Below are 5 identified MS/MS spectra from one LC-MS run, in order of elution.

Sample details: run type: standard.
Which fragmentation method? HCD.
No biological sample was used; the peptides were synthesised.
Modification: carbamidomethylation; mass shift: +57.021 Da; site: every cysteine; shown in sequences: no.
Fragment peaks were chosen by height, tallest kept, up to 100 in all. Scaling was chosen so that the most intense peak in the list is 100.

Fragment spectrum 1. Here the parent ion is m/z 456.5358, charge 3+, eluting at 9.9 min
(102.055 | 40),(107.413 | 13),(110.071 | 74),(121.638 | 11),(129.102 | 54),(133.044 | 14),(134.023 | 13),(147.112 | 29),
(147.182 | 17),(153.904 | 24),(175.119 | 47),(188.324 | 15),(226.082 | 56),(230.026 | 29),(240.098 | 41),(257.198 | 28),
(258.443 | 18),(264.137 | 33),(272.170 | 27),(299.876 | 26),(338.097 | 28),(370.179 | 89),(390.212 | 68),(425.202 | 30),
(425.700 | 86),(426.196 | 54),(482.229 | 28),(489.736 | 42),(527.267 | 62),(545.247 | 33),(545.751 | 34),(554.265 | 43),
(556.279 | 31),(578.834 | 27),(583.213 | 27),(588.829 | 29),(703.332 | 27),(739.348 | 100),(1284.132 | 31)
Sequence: ENEQQPDHTNR (highly likely, 90%)
Monoisotopic mass: 1366.5862 Da
Mass error: -0.4 ppm
Cleavages seen: 4 of 10
Order taken from the database: E1-Q5, P6-D7, T9-N10
Fragment assignments:
- 175.12: y1 +R
- 390.21: y3 +TN
- 527.27: y4 +H
- 264.14: y4^2
- 739.35: y6 +PD
- 370.18: y6^2
- 425.20: y7-H2O^2
- 425.70: y7-NH3^2
- 226.08: b2-H2O
- 102.06: a1
- 110.07: immonium H

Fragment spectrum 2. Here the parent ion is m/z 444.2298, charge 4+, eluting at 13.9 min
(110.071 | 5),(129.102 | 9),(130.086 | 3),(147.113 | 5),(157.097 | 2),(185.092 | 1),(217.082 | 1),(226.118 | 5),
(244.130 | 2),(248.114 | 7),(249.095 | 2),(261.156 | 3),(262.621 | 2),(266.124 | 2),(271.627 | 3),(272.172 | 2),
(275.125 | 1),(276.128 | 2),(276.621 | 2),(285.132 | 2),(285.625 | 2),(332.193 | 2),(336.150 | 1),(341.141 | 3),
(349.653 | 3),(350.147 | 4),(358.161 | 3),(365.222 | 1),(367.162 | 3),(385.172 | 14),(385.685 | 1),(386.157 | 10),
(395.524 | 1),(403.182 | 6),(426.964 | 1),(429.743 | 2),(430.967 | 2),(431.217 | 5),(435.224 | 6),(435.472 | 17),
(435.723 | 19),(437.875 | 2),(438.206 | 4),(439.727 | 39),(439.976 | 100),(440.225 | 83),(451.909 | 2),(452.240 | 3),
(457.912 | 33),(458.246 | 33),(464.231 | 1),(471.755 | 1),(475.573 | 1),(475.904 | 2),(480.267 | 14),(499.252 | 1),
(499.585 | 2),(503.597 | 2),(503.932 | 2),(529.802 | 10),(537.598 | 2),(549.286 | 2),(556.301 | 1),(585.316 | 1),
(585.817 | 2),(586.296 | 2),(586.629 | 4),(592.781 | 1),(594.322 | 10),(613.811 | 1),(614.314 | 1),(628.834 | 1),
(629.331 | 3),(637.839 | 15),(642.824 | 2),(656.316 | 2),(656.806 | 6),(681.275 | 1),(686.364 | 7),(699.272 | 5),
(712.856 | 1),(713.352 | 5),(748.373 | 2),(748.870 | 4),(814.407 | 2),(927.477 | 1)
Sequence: QHHPSEVTERQLANK (almost certain, 99%)
Monoisotopic mass: 1772.8918 Da
Mass error: -1.0 ppm
Cleavages seen: 12 of 14
Order taken from the database: R10-L12
Fragment assignments:
- 147.11: y1 +K
- 261.16: y2 +N
- 332.19: y3 +A
- 365.22: y6^2 +RQL
- 429.74: y7^2 +E
- 480.27: y8^2 +T
- 529.80: y9^2 +V
- 594.32: y10^2 +E
- 637.84: y11^2 +S
- 686.36: y12^2 +P
- 457.91: y12^3
- 503.60: y13^3 +H
- 549.29: y14^3 +H
- 266.12: b2 +QH
- 403.18: b3 +H
- 814.41: b14^2
- 129.10: y1-H2O
- 130.09: y1-NH3
- 244.13: y2-NH3
- 471.76: y8-NH3^2
- 585.32: y10-H2O^2
- 628.83: y11-H2O^2
- 629.33: y11-NH3^2
- 248.11: b2-H2O
- 249.10: b2-NH3
- 385.17: b3-H2O
- 386.16: b3-NH3
- 285.13: b5-H2O^2
- 285.63: b5-NH3^2
- 349.65: b6-H2O^2
- 350.15: b6-NH3^2
- 592.78: b10-NH3^2
- 656.32: b11-H2O^2
- 656.81: b11-NH3^2
- 712.86: b12-H2O^2
- 713.35: b12-NH3^2
- 748.37: b13-H2O^2
- 748.87: b13-NH3^2
- 439.73: precursor-H2O^4
- 439.98: precursor-NH3^4
- 157.10: int PS-CO
- 185.09: int PS
- 217.08: int SE
- 275.13: int HH
- 110.07: immonium H
- 440.23: precursor-NH3^4+i
- 458.25: y12^3+i
- 503.93: y13^3+i

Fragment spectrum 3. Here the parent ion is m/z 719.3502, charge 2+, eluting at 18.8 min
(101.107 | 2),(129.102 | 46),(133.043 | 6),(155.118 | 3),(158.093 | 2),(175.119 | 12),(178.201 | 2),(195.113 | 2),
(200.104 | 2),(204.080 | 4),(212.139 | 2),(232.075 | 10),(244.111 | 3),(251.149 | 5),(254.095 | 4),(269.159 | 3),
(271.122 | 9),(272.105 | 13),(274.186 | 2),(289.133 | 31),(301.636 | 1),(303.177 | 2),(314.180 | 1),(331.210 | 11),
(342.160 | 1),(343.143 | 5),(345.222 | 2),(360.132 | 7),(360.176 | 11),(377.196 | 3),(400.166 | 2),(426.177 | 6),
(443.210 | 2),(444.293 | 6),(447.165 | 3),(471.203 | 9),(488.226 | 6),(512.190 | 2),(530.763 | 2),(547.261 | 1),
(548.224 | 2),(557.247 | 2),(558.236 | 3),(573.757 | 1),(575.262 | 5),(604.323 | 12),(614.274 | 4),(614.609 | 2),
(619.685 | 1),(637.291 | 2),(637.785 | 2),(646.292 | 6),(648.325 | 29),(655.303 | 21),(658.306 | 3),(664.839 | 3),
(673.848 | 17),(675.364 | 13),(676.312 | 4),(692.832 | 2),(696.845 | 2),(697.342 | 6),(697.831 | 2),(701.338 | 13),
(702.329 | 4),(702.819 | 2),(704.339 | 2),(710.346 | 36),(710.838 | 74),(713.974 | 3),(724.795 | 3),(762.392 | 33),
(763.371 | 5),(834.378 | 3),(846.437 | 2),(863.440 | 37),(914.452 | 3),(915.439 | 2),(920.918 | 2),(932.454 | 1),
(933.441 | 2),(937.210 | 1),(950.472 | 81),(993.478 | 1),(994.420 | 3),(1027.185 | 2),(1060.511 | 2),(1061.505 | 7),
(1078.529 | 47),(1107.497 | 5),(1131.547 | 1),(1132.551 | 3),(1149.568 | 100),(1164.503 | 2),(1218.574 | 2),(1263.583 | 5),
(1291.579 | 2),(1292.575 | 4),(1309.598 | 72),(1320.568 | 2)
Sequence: KCAQSTSACLGVR (almost certain, 99%)
Monoisotopic mass: 1436.6864 Da
Mass error: -0.4 ppm
Cleavages seen: 12 of 12
Order taken from the database: none
Fragment assignments:
- 175.12: y1 +R
- 274.19: y2 +V
- 331.21: y3 +G
- 444.29: y4 +L
- 604.32: y5 +C
- 675.36: y6 +A
- 762.39: y7 +S
- 863.44: y8 +T
- 950.47: y9 +S
- 1078.53: y10 +Q
- 1149.57: y11 +A
- 1309.60: y12 +C
- 655.30: y12^2
- 289.13: b2 +KC
- 488.23: b4 +AQ
- 575.26: b5 +S
- 676.31: b6 +T
- 834.38: b8 +SA
- 1107.50: b10 +CL
- 1263.58: b12 +GV
- 158.09: y1-NH3
- 314.18: y3-NH3
- 932.45: y9-H2O
- 933.44: y9-NH3
- 1060.51: y10-H2O
- 1061.51: y10-NH3
- 530.76: y10-H2O^2
- 1132.55: y11-NH3
- 1291.58: y12-H2O
- 1292.58: y12-NH3
- 646.29: y12-H2O^2
- 271.12: b2-H2O
- 272.11: b2-NH3
- 342.16: b3-H2O
- 343.14: b3-NH3
- 471.20: b4-NH3
- 557.25: b5-H2O
- 558.24: b5-NH3
- 573.76: b11-H2O^2
- 101.11: a1
- 710.35: precursor-H2O^2
- 710.84: precursor-NH3^2
- 200.10: int AQ
- 204.08: int CA-CO
- 232.08: int CA
- 360.13: int CAQ
- 447.17: int CAQS
- 133.04: immonium C(cam)

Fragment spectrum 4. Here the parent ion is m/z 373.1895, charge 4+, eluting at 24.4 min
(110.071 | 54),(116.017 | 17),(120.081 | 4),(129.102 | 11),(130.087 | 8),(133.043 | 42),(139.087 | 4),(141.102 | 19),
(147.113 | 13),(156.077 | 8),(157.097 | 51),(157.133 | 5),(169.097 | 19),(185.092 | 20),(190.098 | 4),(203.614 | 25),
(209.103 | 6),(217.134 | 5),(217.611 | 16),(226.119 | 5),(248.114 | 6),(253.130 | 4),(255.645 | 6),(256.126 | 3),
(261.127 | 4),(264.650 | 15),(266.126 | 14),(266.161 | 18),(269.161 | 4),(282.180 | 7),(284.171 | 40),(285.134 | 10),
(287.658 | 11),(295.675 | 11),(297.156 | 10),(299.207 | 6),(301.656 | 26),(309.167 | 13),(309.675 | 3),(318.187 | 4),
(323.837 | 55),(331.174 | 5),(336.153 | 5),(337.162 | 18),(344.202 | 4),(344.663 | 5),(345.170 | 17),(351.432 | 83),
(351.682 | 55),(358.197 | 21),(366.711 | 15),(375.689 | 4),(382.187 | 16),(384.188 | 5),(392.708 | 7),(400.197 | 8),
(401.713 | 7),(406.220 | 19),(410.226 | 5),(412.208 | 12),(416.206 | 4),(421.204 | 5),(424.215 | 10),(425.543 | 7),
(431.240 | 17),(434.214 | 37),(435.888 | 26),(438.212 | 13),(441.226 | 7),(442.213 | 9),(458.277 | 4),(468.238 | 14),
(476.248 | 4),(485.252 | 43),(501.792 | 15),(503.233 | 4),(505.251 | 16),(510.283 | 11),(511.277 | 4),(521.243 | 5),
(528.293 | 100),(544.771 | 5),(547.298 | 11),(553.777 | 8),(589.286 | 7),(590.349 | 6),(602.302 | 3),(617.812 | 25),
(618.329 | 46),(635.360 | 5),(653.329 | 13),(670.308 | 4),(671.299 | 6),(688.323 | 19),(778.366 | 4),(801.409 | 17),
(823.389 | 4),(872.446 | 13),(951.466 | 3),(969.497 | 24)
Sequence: SPAGAHPALCPFHK (almost certain, 99%)
Monoisotopic mass: 1488.7296 Da
Mass error: -0.5 ppm
Cleavages seen: 12 of 13
Order taken from the database: G4-A5
Fragment assignments:
- 147.11: y1 +K
- 284.17: y2 +H
- 431.24: y3 +F
- 528.29: y4 +P
- 264.65: y4^2
- 688.32: y5 +C
- 344.66: y5^2
- 801.41: y6 +L
- 872.45: y7 +A
- 969.50: y8 +P
- 485.25: y8^2
- 323.84: y8^3
- 553.78: y9^2 +H
- 617.81: y11^2 +GA
- 412.21: y11^3
- 653.33: y12^2 +A
- 435.89: y12^3
- 468.24: y13^3 +P
- 351.43: y13^4
- 185.09: b2 +SP
- 256.13: b3 +A
- 384.19: b5 +GA
- 521.24: b6 +H
- 261.13: b6^2
- 345.17: b8^2 +PA
- 401.71: b9^2 +L
- 129.10: y1-H2O
- 130.09: y1-NH3
- 266.16: y2-H2O
- 510.28: y4-H2O
- 671.30: y5-NH3
- 336.15: y5-NH3^2
- 503.23: b6-H2O
- 392.71: b9-H2O^2
- 157.10: a2
- 141.10: int PA-CO
- 169.10: int PA
- 209.10: int AH
- 226.12: int PAG
- 266.13: int GAH
- 282.18: int PAL
- 285.13: int FH
- 297.16: int PAGA
- 337.16: int AGAH
- 382.19: int PFH
- 434.21: int PAGAH
- 442.21: int PALC
- 110.07: immonium H
- 120.08: immonium F
- 133.04: immonium C(cam)
- 351.68: y13^4+i

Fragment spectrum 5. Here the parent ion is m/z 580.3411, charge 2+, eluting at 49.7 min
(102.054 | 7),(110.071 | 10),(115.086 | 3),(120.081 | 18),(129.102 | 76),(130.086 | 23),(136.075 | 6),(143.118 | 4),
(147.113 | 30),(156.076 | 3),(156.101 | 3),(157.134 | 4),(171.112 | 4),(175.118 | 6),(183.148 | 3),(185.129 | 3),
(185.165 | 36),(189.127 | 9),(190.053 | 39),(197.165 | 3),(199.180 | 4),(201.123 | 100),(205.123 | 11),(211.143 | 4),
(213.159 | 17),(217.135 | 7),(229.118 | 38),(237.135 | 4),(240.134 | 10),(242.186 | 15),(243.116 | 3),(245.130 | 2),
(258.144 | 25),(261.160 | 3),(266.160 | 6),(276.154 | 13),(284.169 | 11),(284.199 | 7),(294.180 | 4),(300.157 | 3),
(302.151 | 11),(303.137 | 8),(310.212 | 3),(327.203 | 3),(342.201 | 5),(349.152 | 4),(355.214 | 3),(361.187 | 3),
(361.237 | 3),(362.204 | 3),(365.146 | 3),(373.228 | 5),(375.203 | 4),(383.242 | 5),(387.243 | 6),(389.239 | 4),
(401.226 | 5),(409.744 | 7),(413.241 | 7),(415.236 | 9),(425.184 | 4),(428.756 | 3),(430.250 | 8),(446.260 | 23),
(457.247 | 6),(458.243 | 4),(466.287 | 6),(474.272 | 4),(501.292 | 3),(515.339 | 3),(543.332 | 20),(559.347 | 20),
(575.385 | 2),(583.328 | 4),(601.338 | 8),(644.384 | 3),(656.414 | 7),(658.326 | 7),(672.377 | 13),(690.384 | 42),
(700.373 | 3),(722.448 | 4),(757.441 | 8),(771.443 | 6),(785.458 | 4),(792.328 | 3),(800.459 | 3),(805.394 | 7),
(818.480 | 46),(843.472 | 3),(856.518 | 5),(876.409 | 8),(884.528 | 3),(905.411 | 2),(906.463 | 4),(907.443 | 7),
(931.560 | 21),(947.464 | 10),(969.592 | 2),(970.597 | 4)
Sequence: DIIKMLGLEK (almost certain, 99%)
Monoisotopic mass: 1158.6682 Da
Mass error: -0.5 ppm
Cleavages seen: 8 of 9
Order taken from the database: D1-I2
Fragment assignments:
- 147.11: y1 +K
- 276.15: y2 +E
- 389.24: y3 +L
- 446.26: y4 +G
- 559.35: y5 +L
- 690.38: y6 +M
- 818.48: y7 +K
- 409.74: y7^2
- 931.56: y8 +I
- 466.29: y8^2
- 229.12: b2 +DI
- 342.20: b3 +I
- 601.34: b5 +KM
- 771.44: b7 +LG
- 884.53: b8 +L
- 129.10: y1-H2O
- 130.09: y1-NH3
- 258.14: y2-H2O
- 672.38: y6-H2O
- 401.23: y7-NH3^2
- 583.33: b5-H2O
- 201.12: a2
- 143.12: int LG-CO
- 171.11: int LG
- 217.14: int ML-CO
- 242.19: int IK
- 245.13: int ML
- 284.20: int LGL
- 300.16: int GLE
- 302.15: int MLG
- 373.23: int IKM
- 413.24: int LGLE
- 415.24: int MLGL
- 430.25: int KMLG
- 102.05: immonium E